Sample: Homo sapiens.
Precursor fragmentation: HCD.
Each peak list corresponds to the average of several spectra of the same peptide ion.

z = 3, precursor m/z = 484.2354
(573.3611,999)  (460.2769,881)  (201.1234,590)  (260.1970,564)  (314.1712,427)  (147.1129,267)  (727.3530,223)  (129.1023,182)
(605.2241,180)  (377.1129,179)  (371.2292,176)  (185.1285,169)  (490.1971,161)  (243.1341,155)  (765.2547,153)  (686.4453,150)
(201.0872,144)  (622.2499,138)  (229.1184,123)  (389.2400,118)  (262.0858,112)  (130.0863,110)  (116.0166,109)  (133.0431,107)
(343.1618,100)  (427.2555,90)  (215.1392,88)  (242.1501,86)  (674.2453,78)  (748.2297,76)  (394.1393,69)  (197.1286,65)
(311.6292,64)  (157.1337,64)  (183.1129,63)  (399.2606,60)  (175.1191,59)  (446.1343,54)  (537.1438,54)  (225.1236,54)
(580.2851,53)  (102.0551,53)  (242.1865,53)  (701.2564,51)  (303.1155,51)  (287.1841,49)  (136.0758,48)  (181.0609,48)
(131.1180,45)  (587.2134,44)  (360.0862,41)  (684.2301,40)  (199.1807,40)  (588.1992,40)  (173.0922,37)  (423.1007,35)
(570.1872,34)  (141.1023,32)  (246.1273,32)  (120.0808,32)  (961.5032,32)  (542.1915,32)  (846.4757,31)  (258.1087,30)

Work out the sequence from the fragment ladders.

The uncharged mass of the precursor at m/z 484.2354 (3+) is 1449.684 Da.

With water plus a proton (19.018) as the starting point, the y ladder from the C-terminus reads:
y1 147.1129: +128.0951 = K
y2 260.1970: +113.0841 = L/I
y3 389.2400: +129.0430 = E
y4 460.2769: +71.0369 = A
y5 573.3611: +113.0842 = L/I
y6 686.4453: +113.0842 = L/I
y? 846.4757: +160.0304 = a mass that would fit C + G
y? 961.5032: +115.0275 = D
Mass difference, last y ion to MH+: 489.19 = a gap (residues unknown)

b ladder as read from the N-terminus, with a proton (1.007) as the base:
b2 229.1184: +228.1111 = a mass that would fit D + L/I, or E + V, or M + P
b3 343.1618: +114.0434 = N
b4 490.1971: +147.0353 = M(+15.99)
b5 605.2241: +115.0270 = D
b? 765.2547: +160.0306 = a mass that would fit C + G

These singly charged ions give only part of the sequence: {228.1111}NM(+15.99)D{160.0306}LLAELK. L stands for leucine or isoleucine, which have the same mass.

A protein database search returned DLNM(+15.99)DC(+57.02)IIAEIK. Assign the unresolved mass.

DL weighs 228.111, for the gap of 228.1111.
C(+57.02) weighs 160.031, for the gap of 160.0306.
Whole peptide: calculated 1449.684 Da, measured 1449.684.

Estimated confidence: 99%
Fragment assignments:
mz,ion
147.1129,y1
260.1970,y2
389.2400,y3
460.2769,y4
573.3611,y5
287.1841,y5^2
686.4453,y6
846.4757,y7
961.5032,y8
229.1184,b2
343.1618,b3
490.1971,b4
605.2241,b5
765.2547,b6
129.1023,y1-18
130.0863,y1-17
242.1865,y2-18
371.2292,y3-18
587.2134,b5-18
588.1992,b5-17
701.2564,b6-64
748.2297,b6-17
201.1234,a2
157.1337,int IA-28
173.0922,int AE-28
185.1285,int IA
201.0872,int AE
215.1392,int EI-28
225.1236,int EI-18
243.1341,int EI
262.0858,int NM(+15.99)
314.1712,int IAE
377.1129,int NM(+15.99)D
423.1007,int M(+15.99)DC(+57.02)
427.2555,int IIAE
537.1438,int NM(+15.99)DC(+57.02)
102.0551,E immonium
133.0431,C(cam) immonium